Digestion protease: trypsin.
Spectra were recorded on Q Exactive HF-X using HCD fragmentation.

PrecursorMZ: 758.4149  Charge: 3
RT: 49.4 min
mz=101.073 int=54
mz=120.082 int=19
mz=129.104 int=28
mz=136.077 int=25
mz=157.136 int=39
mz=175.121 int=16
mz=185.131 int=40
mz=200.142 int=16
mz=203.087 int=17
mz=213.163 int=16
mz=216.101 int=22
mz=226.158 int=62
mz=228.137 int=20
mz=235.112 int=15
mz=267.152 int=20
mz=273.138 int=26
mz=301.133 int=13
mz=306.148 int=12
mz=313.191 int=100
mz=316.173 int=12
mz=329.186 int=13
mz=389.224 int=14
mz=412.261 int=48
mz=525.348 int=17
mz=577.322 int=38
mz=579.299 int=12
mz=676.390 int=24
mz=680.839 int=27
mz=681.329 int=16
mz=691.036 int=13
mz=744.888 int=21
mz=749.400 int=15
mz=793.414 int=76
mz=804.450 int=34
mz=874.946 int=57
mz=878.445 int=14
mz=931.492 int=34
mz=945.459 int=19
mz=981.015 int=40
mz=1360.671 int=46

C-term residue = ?
The residue is arginine (R).

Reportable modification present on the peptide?
No reportable modification.

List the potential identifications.
1. ALQVIYPKPNESEGAVSIAMR | 99%

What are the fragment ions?
mz,ion
313.191,b(3)
793.414,y(15)++
226.158,internal PK
874.946,y(16)++
101.073,immonium Q
412.261,b(4)
1360.671,y(13)
185.131,b(2)
157.136,a(2)
577.322,y(5)
804.450,y(8)
931.492,y(17)++
680.839,y(13)++
136.077,immonium Y
676.390,y(6)
744.888,y(14)++
228.137,internal QV
203.087,internal AM
525.348,b(5)
213.163,internal VI
200.142,internal QV-CO
175.121,y(1)
389.224,internal YPK
316.173,internal IAM

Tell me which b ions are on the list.
b2, b3, b4 and b5.

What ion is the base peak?
For m/z 313.191, the assignment is b(3): the first 3 residues (ALQ), charge 1+.

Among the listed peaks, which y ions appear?
y1, y5, y6, y8, y13, y14, y15, y16 and y17.